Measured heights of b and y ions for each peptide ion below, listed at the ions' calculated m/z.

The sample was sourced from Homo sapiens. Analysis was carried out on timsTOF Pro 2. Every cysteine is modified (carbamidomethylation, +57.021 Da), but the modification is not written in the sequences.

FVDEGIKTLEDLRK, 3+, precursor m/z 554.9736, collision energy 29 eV
247.1441 (51) b2
362.1711 (28) b3
416.2980 (16) y3
501.8008 (29) y8^2+
531.3250 (18) y4
548.2351 (25) b5
586.8535 (61) y10^2+
624.3113 (24) b11^2+
651.3748 (17) y11^2+
660.3675 (17) y5
661.3192 (20) b6
680.8534 (28) b12^2+
708.8883 (100) y12^2+
758.4225 (28) y13^2+
758.9039 (6) b13^2+
773.4516 (12) y6
874.4993 (19) y7
890.4618 (13) b8
1002.5942 (18) y8

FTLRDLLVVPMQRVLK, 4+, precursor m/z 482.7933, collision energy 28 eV
359.2653 (76) y3
387.7364 (83) y6^2+
436.2628 (87) y7^2+
485.7970 (60) y8^2+
633.3355 (59) b5
643.4250 (33) y5
746.4196 (100) b6
774.4655 (49) y6
859.5036 (77) b7
871.5182 (75) y7
958.5720 (50) b8
970.5866 (48) y8
1069.6550 (38) y9

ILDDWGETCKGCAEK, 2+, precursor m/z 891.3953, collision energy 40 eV
276.1554 (100) y2
564.2446 (65) y5
643.3086 (17) b5
852.3702 (69) y7
930.4203 (45) b8
953.4179 (70) y8
1139.4819 (8) y10
1506.6351 (9) b13
1555.6151 (7) y13